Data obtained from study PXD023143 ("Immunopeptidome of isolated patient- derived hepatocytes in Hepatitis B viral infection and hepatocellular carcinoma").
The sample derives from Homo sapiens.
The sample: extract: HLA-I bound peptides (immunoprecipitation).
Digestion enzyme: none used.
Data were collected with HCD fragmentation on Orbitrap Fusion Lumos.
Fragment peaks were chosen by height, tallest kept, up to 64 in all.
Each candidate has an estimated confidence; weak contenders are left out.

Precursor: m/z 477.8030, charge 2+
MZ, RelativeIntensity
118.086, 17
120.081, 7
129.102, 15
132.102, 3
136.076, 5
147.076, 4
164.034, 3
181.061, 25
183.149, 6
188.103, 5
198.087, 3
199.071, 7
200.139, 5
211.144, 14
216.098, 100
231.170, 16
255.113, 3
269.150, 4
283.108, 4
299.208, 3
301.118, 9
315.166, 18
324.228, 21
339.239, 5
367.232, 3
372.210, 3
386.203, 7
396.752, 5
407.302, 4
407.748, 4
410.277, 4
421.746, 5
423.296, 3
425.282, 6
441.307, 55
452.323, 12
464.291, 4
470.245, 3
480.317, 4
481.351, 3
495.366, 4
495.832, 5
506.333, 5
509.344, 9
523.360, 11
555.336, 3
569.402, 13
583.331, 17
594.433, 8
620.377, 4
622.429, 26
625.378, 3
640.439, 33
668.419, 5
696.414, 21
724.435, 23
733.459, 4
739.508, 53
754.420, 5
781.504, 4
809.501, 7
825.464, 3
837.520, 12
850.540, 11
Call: SQVAKPLLV (prob. 0.99)
Mods: none
Error: +0.5 ppm
Cleavages seen: 6 of 8
From protein: Inter-alpha-trypsin inhibitor heavy chain H1 (ITIH1, P19827)
Location: 473-481
Protein's organism: Homo sapiens
Measured neutral mass: 953.591 Da
Residues the ladder does not order: S1-Q2, P6-L7
Fragment annotation: 216.098 (b2) | 441.307 (y4) | 739.508 (y7) | 640.439 (y6) | 724.435 (b7) | 324.228 (internal PLL) | 315.166 (b3) | 118.086 (y1) | 231.170 (y2) | 211.144 (internal PL) | 569.402 (y5) | 452.323 (internal KPLL) | 837.520 (b8) | 850.540 (y8-17) | 199.071 (b2-17) | 386.203 (b4) | 183.149 (internal PL-28) | 200.139 (internal AK) | 339.239 (internal KPL) | 188.103 (a2) | 410.277 (internal AKPL) | 299.208 (internal VAK) | 423.296 (y4-18) | 198.087 (b2-18)